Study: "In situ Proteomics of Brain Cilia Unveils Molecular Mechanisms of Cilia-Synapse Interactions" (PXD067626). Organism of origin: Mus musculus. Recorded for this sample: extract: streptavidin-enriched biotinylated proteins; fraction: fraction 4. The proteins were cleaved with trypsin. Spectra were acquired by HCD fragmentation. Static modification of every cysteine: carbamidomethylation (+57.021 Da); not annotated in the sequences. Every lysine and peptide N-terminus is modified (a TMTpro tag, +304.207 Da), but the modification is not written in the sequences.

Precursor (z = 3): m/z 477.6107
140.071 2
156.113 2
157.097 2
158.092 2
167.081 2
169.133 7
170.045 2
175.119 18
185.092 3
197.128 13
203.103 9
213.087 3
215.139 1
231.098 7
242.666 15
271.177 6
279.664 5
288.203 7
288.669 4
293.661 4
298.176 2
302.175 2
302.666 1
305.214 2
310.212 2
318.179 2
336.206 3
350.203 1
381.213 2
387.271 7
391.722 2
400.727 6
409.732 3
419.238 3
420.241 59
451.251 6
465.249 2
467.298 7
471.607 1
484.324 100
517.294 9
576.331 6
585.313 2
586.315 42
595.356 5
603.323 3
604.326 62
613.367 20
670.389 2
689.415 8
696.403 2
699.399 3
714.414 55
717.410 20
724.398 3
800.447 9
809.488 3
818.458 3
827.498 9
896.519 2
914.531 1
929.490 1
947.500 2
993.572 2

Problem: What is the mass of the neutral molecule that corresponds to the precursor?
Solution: 1429.810 Da; that is (m/z − 1.00728) times 3.

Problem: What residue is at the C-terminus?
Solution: The residue is arginine (R).

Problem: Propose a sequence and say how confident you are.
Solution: DPSLTEPVIR
Match confidence: almost certain, 99%

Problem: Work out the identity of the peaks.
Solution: 157.10: int(PS-CO), 158.09: y1-NH3, 167.08: int(PS-H2O), 169.13: int(PV-CO), 175.12: y1, 185.09: int(PS), 197.13: int(PV), 203.10: int(TE-CO), 213.09: int(TE-H2O), 215.14: int(LT), 231.10: int(TE), 242.67: y4(2+), 271.18: y2-NH3, 288.20: y2, 298.18: int(PSL), 305.21: whole tag, 310.21: int(PVI), 387.27: y3, 420.24: b1, 467.30: y4-NH3, 471.61: precursor-H2O(3+), 484.32: y4, 517.29: b2, 576.33: a3, 586.32: b3-H2O, 595.36: y5-H2O, 604.33: b3, 613.37: y5, 689.42: a4, 696.40: y6-H2O, 699.40: b4-H2O, 714.41: y6, 717.41: b4, 800.45: b5-H2O, 809.49: y7-H2O, 818.46: b5, 827.50: y7, 896.52: y8-H2O, 914.53: y8, 929.49: b6-H2O, 947.50: b6, 993.57: y9-H2O